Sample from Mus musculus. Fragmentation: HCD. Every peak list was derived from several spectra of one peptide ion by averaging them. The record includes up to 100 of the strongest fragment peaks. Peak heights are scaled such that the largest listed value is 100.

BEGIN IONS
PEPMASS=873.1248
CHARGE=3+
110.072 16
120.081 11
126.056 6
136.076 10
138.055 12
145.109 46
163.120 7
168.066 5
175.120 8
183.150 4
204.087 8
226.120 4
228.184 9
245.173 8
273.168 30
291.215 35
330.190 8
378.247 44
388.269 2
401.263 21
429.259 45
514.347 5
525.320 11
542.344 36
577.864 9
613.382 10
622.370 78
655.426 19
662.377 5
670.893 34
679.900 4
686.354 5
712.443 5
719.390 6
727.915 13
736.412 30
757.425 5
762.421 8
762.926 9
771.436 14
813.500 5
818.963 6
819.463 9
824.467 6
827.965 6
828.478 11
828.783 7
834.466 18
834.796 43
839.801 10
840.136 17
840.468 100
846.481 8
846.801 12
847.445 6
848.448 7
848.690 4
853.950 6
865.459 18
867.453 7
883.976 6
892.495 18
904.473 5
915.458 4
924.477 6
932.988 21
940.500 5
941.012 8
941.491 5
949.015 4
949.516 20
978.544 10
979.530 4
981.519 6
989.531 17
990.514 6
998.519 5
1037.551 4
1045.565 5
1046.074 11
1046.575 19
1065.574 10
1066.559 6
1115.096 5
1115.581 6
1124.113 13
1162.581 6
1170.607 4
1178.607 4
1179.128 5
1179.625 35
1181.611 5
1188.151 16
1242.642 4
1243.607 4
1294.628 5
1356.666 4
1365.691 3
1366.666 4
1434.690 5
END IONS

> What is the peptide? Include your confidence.
(+144.10)-QGVLLGTK(+144.10)S(+79.97)ADNSLENPFSK(+144.10)
Confidence: confident, 98%
Other contenders: none found

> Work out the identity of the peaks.
291.215 = y1 | 378.247 = y2 | 525.320 = y3 | 622.370 = y4 | 736.412 = y5 | 865.459 = y6 | 978.544 = y7 | 1065.574 = y8 | 1179.625 = y9 | 1294.628 = y10 | 1365.691 = y11 | 273.168 = b1 | 330.190 = b2 | 429.259 = b3 | 542.344 = b4 | 655.426 = b5 | 712.443 = b6 | 813.500 = b7 | 662.377 = b10^2 | 941.491 = b15^2 | 998.519 = b16^2 | 719.390 = y5-NH3 | 847.445 = y6-H2O | 1162.581 = y9-NH3 | 1434.690 = y12-H3PO4 | 853.950 = y13-H3PO4^2 | 904.473 = y14-H3PO4^2 | 1046.074 = y17-H3PO4^2 | 1124.113 = y19-H3PO4^2 | 577.864 = b9-H3PO4^2 | 613.382 = b10-H3PO4^2 | 670.893 = b11-H3PO4^2 | 727.915 = b12-H3PO4^2 | 771.436 = b13-H3PO4^2 | 827.965 = b14-H3PO4^2 | 892.495 = b15-H3PO4^2 | 949.516 = b16-H3PO4^2 | 1115.096 = b19-H3PO4^2 | 245.173 = a1 | 401.263 = a3 | 514.347 = a4 | 840.468 = prec-H3PO4^3 | 867.453 = prec-NH3^3 | 120.081 = imm. F | 145.109 = tag ion | 828.478 = b14-H3PO4^2 13C | 1046.575 = y17-H3PO4^2 13C | 1115.581 = b19-H3PO4^2 13C